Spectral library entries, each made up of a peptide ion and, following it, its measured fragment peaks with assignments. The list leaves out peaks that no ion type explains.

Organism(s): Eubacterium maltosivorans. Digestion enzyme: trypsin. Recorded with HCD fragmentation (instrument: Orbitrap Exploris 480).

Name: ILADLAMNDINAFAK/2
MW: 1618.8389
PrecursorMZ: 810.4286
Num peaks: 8
199.181 72 a2
227.175 100 b2
300.156 69 int. LAD
413.238 50 b4
550.299 32 y5
892.451 45 y8
1023.501 68 y9
1094.533 49 y10
Confidence in the match: confident

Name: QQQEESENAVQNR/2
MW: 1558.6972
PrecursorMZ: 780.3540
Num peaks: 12
240.097 23 b2-NH3
257.125 20 b2
368.156 19 b3-NH3
417.221 29 y3
587.325 12 y5
701.362 32 y6
771.349 100 p-H2O++
830.405 12 y7
917.442 50 y8
1046.484 26 y9
1175.516 28 y10
1303.600 31 y11
Confidence in the match: confident